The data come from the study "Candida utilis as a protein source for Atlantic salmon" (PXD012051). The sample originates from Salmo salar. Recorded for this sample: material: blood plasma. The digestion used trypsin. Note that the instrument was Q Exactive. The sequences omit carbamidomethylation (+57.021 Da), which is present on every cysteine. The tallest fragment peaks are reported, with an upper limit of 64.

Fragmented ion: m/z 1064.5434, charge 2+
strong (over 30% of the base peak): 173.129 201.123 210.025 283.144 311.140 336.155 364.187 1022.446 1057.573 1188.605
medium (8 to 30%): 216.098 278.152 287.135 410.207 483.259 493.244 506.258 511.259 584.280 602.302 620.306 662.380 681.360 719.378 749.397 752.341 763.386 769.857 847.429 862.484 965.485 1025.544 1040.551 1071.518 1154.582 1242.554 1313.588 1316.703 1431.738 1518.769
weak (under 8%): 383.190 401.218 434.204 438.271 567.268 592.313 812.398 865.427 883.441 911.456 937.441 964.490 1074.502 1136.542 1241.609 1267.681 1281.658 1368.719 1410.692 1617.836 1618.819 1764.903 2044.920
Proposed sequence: TVYFVSDKMPLQVNEVMK
Probability: 0.99
Competing matches: none
Chemical formula: C96H154N22O28S2 | Calculated monoisotopic mass: 2127.0744 Da | Explained intensity: 59% | Bond coverage: 13 of 17 | Neutral mass: 2127.072 Da | Order not shown by the fragments: T1-V2, P10-L11, E15-V16, M17-K18
Fragment assignments:
278.152 → y2
506.258 → y4
620.306 → y5
719.378 → y6
847.429 → y7
1057.573 → y9
1188.605 → y10
1316.703 → y11
1431.738 → y12
1518.769 → y13
1617.836 → y14
1764.903 → y15
964.490 → y16(2+)
201.123 → b2
364.187 → b3
511.259 → b4
1071.518 → b9
1281.658 → b11
602.302 → y5-H2O
1040.551 → y9-NH3
493.244 → b4-H2O
592.313 → b5-H2O
173.129 → a2
483.259 → a4
283.144 → int YF-CO
311.140 → int YF
410.207 → int VYF
438.271 → int PLQV
681.360 → int PLQVNE